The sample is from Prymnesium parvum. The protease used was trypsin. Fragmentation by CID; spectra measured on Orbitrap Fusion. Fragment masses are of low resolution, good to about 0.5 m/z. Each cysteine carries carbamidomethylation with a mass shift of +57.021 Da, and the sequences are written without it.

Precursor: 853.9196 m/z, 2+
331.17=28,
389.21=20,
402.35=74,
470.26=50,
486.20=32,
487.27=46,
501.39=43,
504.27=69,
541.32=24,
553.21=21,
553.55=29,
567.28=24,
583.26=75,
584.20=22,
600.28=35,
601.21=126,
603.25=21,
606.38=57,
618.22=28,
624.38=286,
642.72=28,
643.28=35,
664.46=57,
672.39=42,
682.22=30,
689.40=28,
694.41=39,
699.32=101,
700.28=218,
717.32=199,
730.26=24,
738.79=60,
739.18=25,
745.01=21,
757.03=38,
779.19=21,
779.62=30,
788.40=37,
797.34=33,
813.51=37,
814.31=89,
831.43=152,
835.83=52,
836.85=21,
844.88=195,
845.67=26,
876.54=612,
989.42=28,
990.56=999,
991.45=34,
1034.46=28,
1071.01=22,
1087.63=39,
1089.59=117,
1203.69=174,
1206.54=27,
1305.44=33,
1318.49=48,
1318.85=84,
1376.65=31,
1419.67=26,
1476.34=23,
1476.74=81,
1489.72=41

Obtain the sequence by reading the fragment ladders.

The precursor m/z of 853.9196 at charge 2+ translates to a neutral mass of 1705.825 Da.

The y ladder begins at 19.018 (water plus a proton) and is read from the C-terminus:
y 331.17: +312.15 = a gap consistent with R + R
y 402.35: +71.18 = A
y 501.39: +99.04 = V
y 664.46: +163.07 = Y
y 876.54: +212.08 = tentatively D + P, or L/I + V, order unknown
y 990.56: +114.02 = N
y 1089.59: +99.03 = V
y 1203.69: +114.10 = N
y 1318.85: +115.16 = D
y 1419.67: +100.82 = T
y 1476.74: +57.07 = G
From the last y ion up to MH+: 230.09 = tentatively D + D, or E + T, or M + V, order unknown

Take a proton (1.007) as the start and read the b series from the N-terminus:
b 389.21: +388.20 = a gap (residues unknown)
b 504.27: +115.06 = D
b 618.22: +113.95 = N
b 717.32: +99.10 = V
b 831.43: +114.11 = N
b 1206.54: +375.11 = a gap (residues unknown)
b 1376.65: +170.11 = tentatively A + V, or G + L/I, order unknown
b 1489.72: +113.07 = L/I
Last b ion to whole peptide (MH+, less water): 199.10 = tentatively A + K/Q, order unknown

Putting the steps together: (230.09 Da)GTDNVN(212.08 Da)YVAL(199.10 Da). This is not a full sequence. Each L may be isoleucine.

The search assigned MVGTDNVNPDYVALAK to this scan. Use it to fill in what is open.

- MV: calculated 230.109, observed 230.09
- PD: calculated 212.080, observed 212.08
- AK: calculated 199.132, observed 199.10
Calculated mass 1705.835 Da; observed 1705.825 Da.

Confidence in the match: 0.99
Fragment matches:
331.17 y3
389.21 b4
402.35 y4
486.20 b5-H2O
501.39 y5
504.27 b5
600.28 b6-H2O
601.21 b6-NH3
618.22 b6
664.46 y6
689.40 a7
699.32 b7-H2O
700.28 b7-NH3
717.32 b7
813.51 b8-H2O
814.31 b8-NH3
831.43 b8
844.88 parent-H2O++
876.54 y8
990.56 y9
991.45 y9 13C
1089.59 y10
1203.69 y11
1206.54 b11
1318.85 y12
1376.65 b13
1419.67 y13
1476.74 y14
1489.72 b14